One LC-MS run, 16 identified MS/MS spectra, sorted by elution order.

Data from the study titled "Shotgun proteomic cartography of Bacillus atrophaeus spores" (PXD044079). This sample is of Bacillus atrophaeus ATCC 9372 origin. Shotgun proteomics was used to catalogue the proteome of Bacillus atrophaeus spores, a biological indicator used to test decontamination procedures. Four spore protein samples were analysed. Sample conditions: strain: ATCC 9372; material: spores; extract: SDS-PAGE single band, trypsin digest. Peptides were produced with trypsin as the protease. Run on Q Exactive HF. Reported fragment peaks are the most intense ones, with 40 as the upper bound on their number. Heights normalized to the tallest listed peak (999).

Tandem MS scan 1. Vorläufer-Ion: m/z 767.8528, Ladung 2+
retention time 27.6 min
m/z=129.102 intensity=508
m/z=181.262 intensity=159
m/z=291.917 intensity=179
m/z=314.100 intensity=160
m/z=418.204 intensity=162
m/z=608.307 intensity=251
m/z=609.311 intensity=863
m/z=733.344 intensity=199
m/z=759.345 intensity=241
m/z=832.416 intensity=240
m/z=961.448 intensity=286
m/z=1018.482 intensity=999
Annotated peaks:
  314.10 b3-H2O
  418.20 y3
  733.34 y6
  759.35 p-NH3(2+)
  832.42 y7
  961.45 y8
  1018.48 y9
Likeliest peptide: DTDGKGEVSVEENR
Chance of being right: 0.90
Monoisotopic mass: 1533.6907 Da; Precursor error: +0.2 ppm; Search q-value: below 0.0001; Protein: Dipeptidase PepV (BATR1942_12795, A0ABN3ZEQ4)

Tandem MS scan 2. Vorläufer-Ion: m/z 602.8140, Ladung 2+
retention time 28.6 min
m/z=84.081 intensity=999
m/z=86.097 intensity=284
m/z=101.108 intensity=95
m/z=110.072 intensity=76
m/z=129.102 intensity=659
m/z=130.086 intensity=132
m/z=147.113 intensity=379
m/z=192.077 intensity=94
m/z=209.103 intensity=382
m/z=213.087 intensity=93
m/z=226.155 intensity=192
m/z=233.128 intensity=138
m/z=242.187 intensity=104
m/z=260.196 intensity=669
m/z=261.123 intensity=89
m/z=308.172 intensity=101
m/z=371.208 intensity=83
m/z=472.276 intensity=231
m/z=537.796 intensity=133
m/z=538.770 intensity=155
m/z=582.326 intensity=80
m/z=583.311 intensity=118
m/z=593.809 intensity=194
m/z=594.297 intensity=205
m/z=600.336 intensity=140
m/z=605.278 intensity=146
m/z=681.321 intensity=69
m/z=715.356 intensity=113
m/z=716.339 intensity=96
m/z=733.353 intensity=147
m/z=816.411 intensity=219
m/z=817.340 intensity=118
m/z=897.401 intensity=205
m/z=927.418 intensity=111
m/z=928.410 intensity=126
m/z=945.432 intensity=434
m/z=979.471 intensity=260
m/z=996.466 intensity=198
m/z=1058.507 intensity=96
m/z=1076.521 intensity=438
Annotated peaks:
  84.08 imm K-NH3
  86.10 imm L/I
  101.11 a1
  129.10 y1-H2O
  130.09 y1-NH3
  147.11 y1
  213.09 internal PD
  226.16 b2
  233.13 internal PY-CO
  242.19 y2-H2O
  260.20 y2
  261.12 internal PY
  371.21 b3-H2O
  472.28 y4
  538.77 y9(2+)
  582.33 y5-H2O
  583.31 y5-NH3
  593.81 p-H2O(2+)
  594.30 p-NH3(2+)
  600.34 y5
  715.36 y6
  733.35 b6
  816.41 y7
  927.42 b8-H2O
  928.41 b8-NH3
  945.43 b8
  979.47 y8
  1058.51 b9
  1076.52 y9
Likeliest peptide: KPYTDQPDIK
Chance of being right: 0.99
Monoisotopic mass: 1203.6136 Da; Precursor error: -0.1 ppm; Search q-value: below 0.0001; Protein: Processing protease (BATR1942_06235, A0ABM5LWW2)

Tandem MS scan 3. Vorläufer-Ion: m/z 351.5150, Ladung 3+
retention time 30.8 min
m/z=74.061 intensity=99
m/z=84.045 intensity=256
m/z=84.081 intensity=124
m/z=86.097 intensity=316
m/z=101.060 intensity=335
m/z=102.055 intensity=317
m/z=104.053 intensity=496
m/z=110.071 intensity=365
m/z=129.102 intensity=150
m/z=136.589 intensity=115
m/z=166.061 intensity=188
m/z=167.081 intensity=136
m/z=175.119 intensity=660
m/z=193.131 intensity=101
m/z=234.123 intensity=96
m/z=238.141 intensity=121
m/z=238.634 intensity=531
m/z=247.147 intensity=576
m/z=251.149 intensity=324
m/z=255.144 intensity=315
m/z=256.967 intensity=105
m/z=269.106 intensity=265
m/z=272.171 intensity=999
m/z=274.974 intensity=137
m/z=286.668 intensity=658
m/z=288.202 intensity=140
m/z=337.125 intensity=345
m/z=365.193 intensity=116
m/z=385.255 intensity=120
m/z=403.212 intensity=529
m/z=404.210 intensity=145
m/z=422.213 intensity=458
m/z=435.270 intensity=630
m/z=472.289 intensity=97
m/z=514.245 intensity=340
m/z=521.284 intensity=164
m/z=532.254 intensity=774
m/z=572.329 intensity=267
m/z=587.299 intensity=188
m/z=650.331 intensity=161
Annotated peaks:
  84.05 imm E-H2O
  86.10 imm L/I
  102.06 imm E
  104.05 imm M
  110.07 imm H
  136.59 y2(2+)
  175.12 y1
  251.15 b2
  255.14 y2-NH3
  272.17 y2
  365.19 b3
  403.21 y3
  422.21 b4
  514.25 y4-H2O
  521.28 b5
  532.25 y4
  650.33 b6
Likeliest peptide: LHNGVEMPR
Chance of being right: 0.99
Monoisotopic mass: 1051.5233 Da; Precursor error: -0.1 ppm; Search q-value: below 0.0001; Protein: Glyoxal/methylglyoxal reductase (BATR1942_14645, A0ABM5M157)

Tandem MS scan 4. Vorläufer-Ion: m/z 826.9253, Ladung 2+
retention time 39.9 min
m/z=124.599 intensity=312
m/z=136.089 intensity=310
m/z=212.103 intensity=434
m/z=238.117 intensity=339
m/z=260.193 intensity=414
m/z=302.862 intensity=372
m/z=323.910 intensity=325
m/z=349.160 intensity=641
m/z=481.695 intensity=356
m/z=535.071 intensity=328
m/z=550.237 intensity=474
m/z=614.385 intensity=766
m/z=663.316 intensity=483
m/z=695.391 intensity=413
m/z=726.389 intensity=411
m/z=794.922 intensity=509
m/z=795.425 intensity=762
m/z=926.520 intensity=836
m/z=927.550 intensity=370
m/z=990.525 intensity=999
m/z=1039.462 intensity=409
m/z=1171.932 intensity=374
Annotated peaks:
  260.19 y2
  349.16 internal PNH
  550.24 b5
  614.39 y6
  663.32 b6
  726.39 y14(2+)
  794.92 p-CH4SO(2+)
  795.43 p-CH4SO(2+)+i
  990.53 y10
  1039.46 b10
Likeliest peptide: SNPNHIAASM(+15.99)PGTVIK
Chance of being right: 0.90
Monoisotopic mass: 1651.8352 Da; Precursor error: +0.5 ppm; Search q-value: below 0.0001; Protein: Pyruvate carboxylase (BATR1942_05205, A0ABM5LVT0)

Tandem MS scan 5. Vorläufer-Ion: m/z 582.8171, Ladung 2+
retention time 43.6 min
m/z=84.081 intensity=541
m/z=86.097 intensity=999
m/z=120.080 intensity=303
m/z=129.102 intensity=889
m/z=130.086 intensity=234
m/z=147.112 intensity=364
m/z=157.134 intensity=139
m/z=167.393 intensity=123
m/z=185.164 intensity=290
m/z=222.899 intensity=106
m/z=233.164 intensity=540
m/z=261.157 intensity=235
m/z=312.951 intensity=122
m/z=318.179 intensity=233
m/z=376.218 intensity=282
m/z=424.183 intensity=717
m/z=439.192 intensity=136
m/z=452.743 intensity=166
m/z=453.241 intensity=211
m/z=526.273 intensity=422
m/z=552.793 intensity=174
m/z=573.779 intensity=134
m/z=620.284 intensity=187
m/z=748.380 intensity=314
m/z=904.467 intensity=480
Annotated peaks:
  84.08 imm K-NH3
  86.10 imm L/I
  120.08 imm F
  129.10 y1-H2O
  130.09 y1-NH3
  147.11 y1
  233.16 a2
  261.16 b2
  318.18 b3
  376.22 y4
  452.74 y9(2+)
  526.27 y10(2+)
  620.28 y6
  748.38 y7
  904.47 y9
Likeliest peptide: LFGVKEDTGAK
Chance of being right: 0.99
Monoisotopic mass: 1163.6186 Da; Precursor error: +0.9 ppm; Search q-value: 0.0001; Protein: S-adenosylmethionine:tRNA ribosyltransferase-isomerase (queA, A0ABM5LZB6)

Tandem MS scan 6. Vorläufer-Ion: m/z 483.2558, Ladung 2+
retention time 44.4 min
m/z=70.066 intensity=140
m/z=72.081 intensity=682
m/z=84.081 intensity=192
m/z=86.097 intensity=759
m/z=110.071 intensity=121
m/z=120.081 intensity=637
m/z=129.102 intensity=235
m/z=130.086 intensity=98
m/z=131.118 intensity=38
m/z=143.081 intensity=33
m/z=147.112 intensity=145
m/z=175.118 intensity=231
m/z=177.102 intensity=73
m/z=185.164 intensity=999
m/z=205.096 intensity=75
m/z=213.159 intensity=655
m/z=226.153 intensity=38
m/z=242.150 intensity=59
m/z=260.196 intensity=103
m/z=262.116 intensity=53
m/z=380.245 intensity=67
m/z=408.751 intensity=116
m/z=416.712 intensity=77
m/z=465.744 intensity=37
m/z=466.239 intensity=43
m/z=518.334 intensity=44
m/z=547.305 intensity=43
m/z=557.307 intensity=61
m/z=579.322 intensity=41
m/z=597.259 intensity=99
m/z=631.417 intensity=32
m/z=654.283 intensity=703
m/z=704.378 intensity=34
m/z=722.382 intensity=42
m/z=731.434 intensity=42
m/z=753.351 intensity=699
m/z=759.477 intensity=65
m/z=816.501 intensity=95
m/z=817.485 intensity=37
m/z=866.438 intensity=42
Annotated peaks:
  72.08 imm V
  86.10 imm L/I
  175.12 y1
  185.16 a2
  213.16 b2
  597.26 y5
  654.28 y6
  753.35 y7
  866.44 y8
Likeliest peptide: VLVGGSYDR
Chance of being right: 0.99
Monoisotopic mass: 964.4978 Da; Precursor error: -0.8 ppm; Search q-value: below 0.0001; Protein: Aldehyde dehydrogenase (BATR1942_20665, A0ABN3ZJD4)

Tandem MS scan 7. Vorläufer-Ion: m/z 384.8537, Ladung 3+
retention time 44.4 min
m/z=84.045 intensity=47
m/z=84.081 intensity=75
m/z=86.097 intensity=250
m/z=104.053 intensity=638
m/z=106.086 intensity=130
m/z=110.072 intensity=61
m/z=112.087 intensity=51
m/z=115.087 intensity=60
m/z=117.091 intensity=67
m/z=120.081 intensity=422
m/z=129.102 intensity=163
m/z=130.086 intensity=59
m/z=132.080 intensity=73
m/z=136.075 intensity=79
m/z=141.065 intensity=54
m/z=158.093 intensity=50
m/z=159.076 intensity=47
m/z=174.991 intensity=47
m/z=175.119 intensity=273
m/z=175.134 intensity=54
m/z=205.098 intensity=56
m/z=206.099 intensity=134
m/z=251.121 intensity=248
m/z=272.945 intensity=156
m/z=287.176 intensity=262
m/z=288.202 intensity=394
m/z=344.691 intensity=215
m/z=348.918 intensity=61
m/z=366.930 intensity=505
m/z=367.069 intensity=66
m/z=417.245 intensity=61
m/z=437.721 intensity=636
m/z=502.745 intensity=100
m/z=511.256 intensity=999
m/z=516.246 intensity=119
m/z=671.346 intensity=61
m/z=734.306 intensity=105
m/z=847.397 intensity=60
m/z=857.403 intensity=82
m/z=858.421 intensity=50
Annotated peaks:
  84.05 imm E-H2O
  86.10 imm L/I
  104.05 imm M
  112.09 imm R-NH3
  120.08 imm F
  158.09 y1-NH3
  175.12 y1
  205.10 internal FG
  251.12 a2
  287.18 y4(2+)
  288.20 y2
  344.69 y5(2+)
  417.25 y3
  437.72 y7(2+)
  502.75 y8-NH3(2+)
  511.26 y8(2+)
  671.35 y5-NH3
  857.40 y7-NH3
Likeliest peptide: MFGEDREIR
Chance of being right: 0.99
Monoisotopic mass: 1151.5393 Da; Precursor error: -0.1 ppm; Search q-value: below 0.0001; Protein: Phenylalanine--tRNA ligase alpha subunit (pheS, A0ABN3ZGE0)

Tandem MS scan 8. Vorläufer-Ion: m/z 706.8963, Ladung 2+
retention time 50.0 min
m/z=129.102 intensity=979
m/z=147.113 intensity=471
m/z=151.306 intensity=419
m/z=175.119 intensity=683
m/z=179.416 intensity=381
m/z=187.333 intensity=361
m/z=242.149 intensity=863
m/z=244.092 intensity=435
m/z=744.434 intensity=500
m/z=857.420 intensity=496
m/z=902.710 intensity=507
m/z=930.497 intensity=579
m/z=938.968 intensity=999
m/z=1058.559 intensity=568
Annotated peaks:
  175.12 y1
  242.15 b3
  744.43 y6
  930.50 y8
  1058.56 y9
Likeliest peptide: VAALQADLKEAQR
Chance of being right: 0.90
Monoisotopic mass: 1411.7783 Da; Precursor error: -0.2 ppm; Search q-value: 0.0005; Protein: Alanine--tRNA ligase (alaS, A0ABN3ZBS1)

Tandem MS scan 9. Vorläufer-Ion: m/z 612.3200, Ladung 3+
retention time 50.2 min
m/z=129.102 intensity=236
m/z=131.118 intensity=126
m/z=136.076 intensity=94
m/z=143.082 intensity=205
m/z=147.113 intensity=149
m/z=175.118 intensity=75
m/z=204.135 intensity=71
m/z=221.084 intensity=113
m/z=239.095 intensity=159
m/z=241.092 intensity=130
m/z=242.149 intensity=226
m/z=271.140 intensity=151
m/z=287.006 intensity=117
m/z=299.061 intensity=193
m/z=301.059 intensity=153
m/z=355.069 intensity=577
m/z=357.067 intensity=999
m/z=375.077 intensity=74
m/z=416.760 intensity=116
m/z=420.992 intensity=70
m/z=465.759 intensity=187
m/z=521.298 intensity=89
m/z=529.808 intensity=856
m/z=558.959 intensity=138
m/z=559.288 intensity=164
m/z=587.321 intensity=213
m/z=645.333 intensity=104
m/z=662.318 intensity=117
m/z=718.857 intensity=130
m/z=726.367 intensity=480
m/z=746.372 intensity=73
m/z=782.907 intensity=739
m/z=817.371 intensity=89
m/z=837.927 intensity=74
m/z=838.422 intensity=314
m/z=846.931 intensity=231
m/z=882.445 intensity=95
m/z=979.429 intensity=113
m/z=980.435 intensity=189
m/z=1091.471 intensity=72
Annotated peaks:
  129.10 y1-H2O
  136.08 imm Y
  143.08 b2
  147.11 y1
  242.15 internal QL
  271.14 b3
  416.76 y6(2+)
  521.30 y8-NH3(2+)
  529.81 y8(2+)
  587.32 y9(2+)
  662.32 b6
  726.37 y11(2+)
  782.91 y12(2+)
  837.93 y13-H2O(2+)
  838.42 y13-NH3(2+)
  846.93 y13(2+)
Likeliest peptide: AAQLYDDPERRPYLK
Chance of being right: 0.99
Monoisotopic mass: 1833.9373 Da; Precursor error: +0.4 ppm; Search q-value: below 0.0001; Protein: Acyl-CoA dehydrogenase (BATR1942_20990, A0ABM5M4N5)

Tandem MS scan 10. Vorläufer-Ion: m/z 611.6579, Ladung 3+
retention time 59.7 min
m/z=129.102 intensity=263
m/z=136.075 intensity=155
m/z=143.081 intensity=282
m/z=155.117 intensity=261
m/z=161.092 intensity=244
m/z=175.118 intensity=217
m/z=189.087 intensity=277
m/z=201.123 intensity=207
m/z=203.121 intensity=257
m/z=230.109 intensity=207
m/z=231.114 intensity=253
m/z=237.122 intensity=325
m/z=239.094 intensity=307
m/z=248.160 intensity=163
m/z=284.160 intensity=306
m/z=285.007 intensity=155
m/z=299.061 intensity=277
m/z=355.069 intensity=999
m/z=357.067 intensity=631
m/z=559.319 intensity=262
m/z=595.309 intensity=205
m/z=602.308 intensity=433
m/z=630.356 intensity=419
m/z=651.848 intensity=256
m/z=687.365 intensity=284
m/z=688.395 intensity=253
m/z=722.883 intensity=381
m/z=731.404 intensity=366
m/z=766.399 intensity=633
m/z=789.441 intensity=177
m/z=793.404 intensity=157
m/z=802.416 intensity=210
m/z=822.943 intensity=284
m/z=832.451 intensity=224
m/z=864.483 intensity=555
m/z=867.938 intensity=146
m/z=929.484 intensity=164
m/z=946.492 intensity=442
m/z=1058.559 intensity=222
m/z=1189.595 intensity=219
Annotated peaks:
  129.10 y1-H2O
  136.08 imm Y
  161.09 a2
  189.09 b2
  248.16 y2
  284.16 b3-H2O
  595.31 y10(2+)
  651.85 y11(2+)
  687.37 y12(2+)
  722.88 y13(2+)
  766.40 y14(2+)
  793.40 b15(2+)
  822.94 y15(2+)
  864.48 y7
  1058.56 y9
  1189.60 y10
Likeliest peptide: STLSAAIMGHPKYEVTK
Chance of being right: 0.99
Monoisotopic mass: 1831.9502 Da; Precursor error: +0.9 ppm; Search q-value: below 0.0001; Protein: YurY (BATR1942_14270, A0ABN3ZCF9)

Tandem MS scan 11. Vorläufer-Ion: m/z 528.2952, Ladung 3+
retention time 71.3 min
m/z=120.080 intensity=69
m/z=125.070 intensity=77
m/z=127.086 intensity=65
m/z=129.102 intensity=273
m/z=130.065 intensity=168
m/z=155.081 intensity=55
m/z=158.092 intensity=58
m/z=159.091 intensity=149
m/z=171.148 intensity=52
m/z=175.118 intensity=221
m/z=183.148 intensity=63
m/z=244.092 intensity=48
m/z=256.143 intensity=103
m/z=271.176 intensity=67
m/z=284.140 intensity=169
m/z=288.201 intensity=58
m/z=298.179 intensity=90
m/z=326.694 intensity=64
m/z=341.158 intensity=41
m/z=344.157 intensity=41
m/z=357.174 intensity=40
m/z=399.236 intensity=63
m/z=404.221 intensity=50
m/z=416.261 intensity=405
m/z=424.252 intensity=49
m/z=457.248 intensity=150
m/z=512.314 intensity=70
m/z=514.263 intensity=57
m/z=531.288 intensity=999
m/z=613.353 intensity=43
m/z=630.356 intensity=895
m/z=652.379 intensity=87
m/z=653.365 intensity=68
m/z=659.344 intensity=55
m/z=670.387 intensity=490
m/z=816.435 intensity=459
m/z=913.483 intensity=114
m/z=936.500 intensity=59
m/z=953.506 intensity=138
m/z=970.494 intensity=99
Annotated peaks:
  127.09 internal GP-CO
  155.08 internal GP
  158.09 y1-NH3
  159.09 imm W
  175.12 y1
  244.09 internal DQ
  256.14 internal PW-CO
  271.18 y2-NH3
  284.14 internal PW
  288.20 y2
  298.18 b6-H2O(2+)
  326.69 b7-H2O(2+)
  341.16 internal GPW
  344.16 internal NATG
  357.17 internal DQL
  399.24 y3-NH3
  416.26 y3
  424.25 b4-NH3
  457.25 y7(2+)
  512.31 b5
  514.26 y4-NH3
  531.29 y4
  630.36 y5
  652.38 b7-H2O
  653.37 b7-NH3
  670.39 b7
  816.44 y6
  913.48 y7
  936.50 b9-NH3
  953.51 b9
  970.49 y8
Likeliest peptide: KVVNATGPWVDQLR
Chance of being right: 0.99
Monoisotopic mass: 1581.8627 Da; Precursor error: +0.7 ppm; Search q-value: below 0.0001; Protein: Glycerol-3-phosphate dehydrogenase (BATR1942_02250, A0ABM5LUL1)

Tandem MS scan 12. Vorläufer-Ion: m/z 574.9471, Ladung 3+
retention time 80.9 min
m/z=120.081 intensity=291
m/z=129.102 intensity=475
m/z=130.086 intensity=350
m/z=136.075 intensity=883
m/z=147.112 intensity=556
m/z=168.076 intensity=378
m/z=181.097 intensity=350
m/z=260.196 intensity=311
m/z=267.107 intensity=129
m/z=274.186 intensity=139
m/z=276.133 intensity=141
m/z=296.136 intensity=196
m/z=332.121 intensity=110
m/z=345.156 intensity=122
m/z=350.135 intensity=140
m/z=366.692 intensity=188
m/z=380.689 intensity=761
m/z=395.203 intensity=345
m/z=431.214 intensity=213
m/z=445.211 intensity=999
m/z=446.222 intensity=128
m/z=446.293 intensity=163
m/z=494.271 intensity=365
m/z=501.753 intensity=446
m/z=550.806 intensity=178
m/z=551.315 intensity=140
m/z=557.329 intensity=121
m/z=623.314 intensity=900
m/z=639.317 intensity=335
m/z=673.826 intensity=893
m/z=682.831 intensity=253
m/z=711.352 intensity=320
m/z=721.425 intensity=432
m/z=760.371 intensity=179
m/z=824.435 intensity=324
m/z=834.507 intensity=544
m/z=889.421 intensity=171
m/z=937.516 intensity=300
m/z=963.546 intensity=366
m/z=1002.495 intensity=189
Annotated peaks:
  120.08 imm F
  136.08 imm Y
  274.19 y2
  711.35 y6
  824.44 y7
  937.52 y8
Likeliest peptide: YC(+57.02)DSFIILHNGEVR
Chance of being right: 0.90
Monoisotopic mass: 1721.8195 Da; Precursor error: -0.0 ppm; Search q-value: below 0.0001; Protein: ABC transporter (ATP-binding protein) (BATR1942_02650, A0ABM5LUE4)

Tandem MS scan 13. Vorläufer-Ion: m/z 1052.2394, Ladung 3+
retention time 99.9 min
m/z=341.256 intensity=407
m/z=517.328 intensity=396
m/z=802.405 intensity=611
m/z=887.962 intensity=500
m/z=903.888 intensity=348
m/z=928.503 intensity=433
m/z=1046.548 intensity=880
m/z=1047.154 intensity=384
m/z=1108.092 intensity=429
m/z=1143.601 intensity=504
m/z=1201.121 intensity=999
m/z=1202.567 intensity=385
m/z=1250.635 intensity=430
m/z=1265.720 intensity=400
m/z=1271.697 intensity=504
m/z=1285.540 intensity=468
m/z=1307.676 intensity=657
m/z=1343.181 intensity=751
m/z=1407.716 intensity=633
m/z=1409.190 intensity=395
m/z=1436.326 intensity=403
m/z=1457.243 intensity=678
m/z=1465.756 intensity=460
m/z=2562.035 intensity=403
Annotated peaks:
  341.26 b3
  887.96 y17(2+)
  1046.55 p-NH3(3+)
  1108.09 y21(2+)
  1143.60 y22(2+)
  1201.12 y23(2+)
  1271.70 y12
  1307.68 y25(2+)
  1407.72 y27(2+)
  1457.24 y28(2+)
Likeliest peptide: KLVEANVDAIVIDTAHGHSQGVLNTVANIR
Chance of being right: 0.90
Monoisotopic mass: 3153.6895 Da; Precursor error: +2.2 ppm; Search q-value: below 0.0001; Protein: Inosine-5'-monophosphate dehydrogenase (guaB, A0ABM5M3C1)

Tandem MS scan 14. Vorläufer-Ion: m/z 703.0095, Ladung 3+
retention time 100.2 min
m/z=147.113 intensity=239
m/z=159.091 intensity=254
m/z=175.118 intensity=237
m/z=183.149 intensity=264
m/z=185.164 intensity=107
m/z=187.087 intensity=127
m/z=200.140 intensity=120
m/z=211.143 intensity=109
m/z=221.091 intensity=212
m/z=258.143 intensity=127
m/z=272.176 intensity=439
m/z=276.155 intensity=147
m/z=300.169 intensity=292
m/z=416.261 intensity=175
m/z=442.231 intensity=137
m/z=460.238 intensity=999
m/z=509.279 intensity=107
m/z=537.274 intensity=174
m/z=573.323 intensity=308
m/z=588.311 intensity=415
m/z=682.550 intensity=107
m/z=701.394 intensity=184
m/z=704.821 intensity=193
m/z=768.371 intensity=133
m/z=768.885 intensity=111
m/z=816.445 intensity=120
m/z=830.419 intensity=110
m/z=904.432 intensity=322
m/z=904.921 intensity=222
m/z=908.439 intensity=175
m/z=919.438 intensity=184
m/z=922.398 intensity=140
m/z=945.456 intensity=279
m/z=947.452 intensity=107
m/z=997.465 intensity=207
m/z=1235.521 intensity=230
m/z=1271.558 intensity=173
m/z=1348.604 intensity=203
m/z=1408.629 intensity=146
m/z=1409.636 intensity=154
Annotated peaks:
  147.11 y1
  159.09 imm W
  183.15 internal IP-CO
  211.14 internal IP
  221.09 internal GY
  258.14 y2-H2O
  272.18 a2
  276.16 y2
  300.17 b2
  442.23 y4-H2O
  460.24 y4
  573.32 y5
  704.82 y12(2+)
  904.43 y17(2+)
  908.44 y8
  997.47 y18(2+)
  1271.56 y11
  1408.63 y12
  1409.64 y12+i
Likeliest peptide: IWGGTALHDTFGYDIPSEK
Chance of being right: 0.99
Monoisotopic mass: 2106.0058 Da; Precursor error: +0.4 ppm; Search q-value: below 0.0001; Protein: Mannose-6-phosphate isomerase (BATR1942_15780, A0ABM5M1M9)

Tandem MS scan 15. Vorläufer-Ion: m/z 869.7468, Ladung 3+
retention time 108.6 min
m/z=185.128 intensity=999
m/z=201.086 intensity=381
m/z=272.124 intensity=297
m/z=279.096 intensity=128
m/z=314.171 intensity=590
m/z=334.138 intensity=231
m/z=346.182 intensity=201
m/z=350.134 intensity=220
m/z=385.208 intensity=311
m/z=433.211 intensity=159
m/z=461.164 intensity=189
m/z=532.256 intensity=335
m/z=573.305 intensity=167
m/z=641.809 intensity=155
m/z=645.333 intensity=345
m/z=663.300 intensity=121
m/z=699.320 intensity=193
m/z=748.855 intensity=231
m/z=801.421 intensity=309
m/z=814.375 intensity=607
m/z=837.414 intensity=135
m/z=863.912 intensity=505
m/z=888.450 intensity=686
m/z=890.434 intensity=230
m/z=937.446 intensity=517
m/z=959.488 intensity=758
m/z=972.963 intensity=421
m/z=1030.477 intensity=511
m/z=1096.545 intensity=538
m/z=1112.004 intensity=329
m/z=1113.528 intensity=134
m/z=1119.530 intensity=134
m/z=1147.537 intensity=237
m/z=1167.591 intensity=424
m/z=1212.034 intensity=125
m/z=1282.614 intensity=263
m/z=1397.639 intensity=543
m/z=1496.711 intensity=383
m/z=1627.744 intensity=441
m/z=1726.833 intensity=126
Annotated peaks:
  185.13 b2
  201.09 internal AE
  272.12 internal AEA
  279.10 internal YD
  314.17 b3
  334.14 internal DAF
  346.18 y3
  350.13 internal AYD
  385.21 b4
  433.21 internal DAFV
  641.81 y13(2+)
  645.33 y6
  663.30 b6
  699.32 y14(2+)
  748.86 y15(2+)
  801.42 y8
  814.38 y16(2+)
  863.91 y17(2+)
  888.45 y9
  937.45 y18(2+)
  959.49 y10
  972.96 y19(2+)
  1030.48 y20(2+)
  1096.55 y11
  1112.00 y21(2+)
  1147.54 y22(2+)
  1167.59 y12
  1212.03 y23(2+)
  1282.61 y13
  1397.64 y14
  1496.71 y15
  1627.74 y16
  1726.83 y17
Likeliest peptide: LAEAYDAFVMVDDAHASGVLGENGR
Chance of being right: 0.99
Monoisotopic mass: 2606.2071 Da; Precursor error: +4.4 ppm; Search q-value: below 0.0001; Protein: 8-amino-7-ketopelargonate synthase (BATR1942_06300, A0ABM5LWI7)

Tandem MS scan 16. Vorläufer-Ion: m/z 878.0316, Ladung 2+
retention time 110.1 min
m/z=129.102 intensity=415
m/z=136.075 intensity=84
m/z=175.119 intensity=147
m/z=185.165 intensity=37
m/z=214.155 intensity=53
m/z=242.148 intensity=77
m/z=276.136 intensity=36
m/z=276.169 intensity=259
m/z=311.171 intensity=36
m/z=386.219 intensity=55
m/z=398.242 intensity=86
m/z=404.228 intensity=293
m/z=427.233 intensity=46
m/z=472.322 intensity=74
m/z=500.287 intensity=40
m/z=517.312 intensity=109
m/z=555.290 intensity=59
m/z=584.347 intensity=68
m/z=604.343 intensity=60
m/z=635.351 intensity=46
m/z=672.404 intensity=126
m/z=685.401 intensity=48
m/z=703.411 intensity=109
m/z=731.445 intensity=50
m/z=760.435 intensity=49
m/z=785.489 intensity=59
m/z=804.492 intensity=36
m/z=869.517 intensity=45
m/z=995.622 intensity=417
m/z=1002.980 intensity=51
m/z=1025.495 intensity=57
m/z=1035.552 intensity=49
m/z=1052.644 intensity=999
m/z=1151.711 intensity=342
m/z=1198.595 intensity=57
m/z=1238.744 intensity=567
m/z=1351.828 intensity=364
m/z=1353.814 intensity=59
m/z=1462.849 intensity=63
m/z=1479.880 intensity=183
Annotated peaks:
  175.12 y1
  214.16 internal QL-CO
  242.15 internal QL
  276.17 b2
  386.22 b3-H2O
  404.23 b3
  472.32 y4
  500.29 b4-NH3
  517.31 b4
  604.34 b5
  672.40 y6
  685.40 b6-H2O
  703.41 b6
  731.45 y14-H2O(2+)
  760.44 b7
  785.49 y7
  804.49 y15(2+)
  869.52 p-NH3(2+)
  995.62 y9
  1052.64 y10
  1151.71 y11
  1238.74 y12
  1351.83 y13
  1462.85 y14-NH3
  1479.88 y14
Likeliest peptide: FKQLSVGPLLAEAIIR
Chance of being right: 0.99
Monoisotopic mass: 1754.0454 Da; Precursor error: +1.8 ppm; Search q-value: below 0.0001; Protein: Ribose-phosphate pyrophosphokinase (prs, A0ABM5M3B0)